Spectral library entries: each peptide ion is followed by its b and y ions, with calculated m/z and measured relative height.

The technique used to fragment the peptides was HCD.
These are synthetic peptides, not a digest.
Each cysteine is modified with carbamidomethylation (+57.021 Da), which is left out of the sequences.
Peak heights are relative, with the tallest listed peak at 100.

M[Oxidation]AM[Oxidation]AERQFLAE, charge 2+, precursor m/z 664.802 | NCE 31
499.215	100.0% b8++
425.681	75.0% b7++
219.098	72.0% y2
997.423	57.0% b8
1110.507	54.0% b9
148.060	47.0% y1
963.489	39.0% y8
850.355	36.0% b7
555.766	30.0% y9++
219.080	27.0% b2
366.115	25.0% b3
892.452	22.0% y7
763.410	15.0% y6
1181.562	12.0% y10
591.285	10.0% y10++
332.182	9.0% y3
722.296	7.0% b6
437.152	5.0% b4
566.195	3.0% b5
479.250	2.0% y4

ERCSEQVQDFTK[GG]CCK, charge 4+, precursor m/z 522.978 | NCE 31
790.315	100.0% b6
662.256	95.0% b5
467.174	86.0% y3
810.360	70.0% y5
709.312	65.0% y4
533.214	56.0% b4
1072.455	56.0% y7
650.295	52.0% y9++
600.760	40.0% y8++
957.428	36.0% y6
147.113	35.0% y1
307.143	33.0% y2
479.218	30.0% y6++
405.683	28.0% y5++
446.182	19.0% b3
536.731	16.0% y7++
889.383	16.0% b7
331.632	15.0% b5++
355.160	15.0% y4++
395.661	15.0% b6++
445.195	15.0% b7++
286.151	12.0% b2
714.324	11.0% y10++
1200.514	8.0% y8
267.110	5.0% b4++

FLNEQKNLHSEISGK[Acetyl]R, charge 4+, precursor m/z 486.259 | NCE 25
561.292	100.0% y14+++
598.987	76.0% y15+++
489.278	27.0% y4
670.833	15.0% b11++
402.246	12.0% y3
602.362	10.0% y5
261.160	9.0% b2
447.558	7.0% b11+++
727.375	7.0% b12++
245.143	6.0% y4++
480.264	6.0% y12+++
591.815	6.0% y10++
655.862	5.0% y11++
818.437	5.0% y7
478.251	3.0% y8++
562.796	3.0% b9++
719.892	3.0% y12++
731.405	3.0% y6
404.544	2.0% b10+++
409.722	2.0% y7++
523.278	2.0% y13+++
606.312	2.0% b10++
784.413	2.0% y13++
175.119	1.0% y1
485.253	1.0% b12+++
504.245	1.0% b4
514.263	1.0% b13+++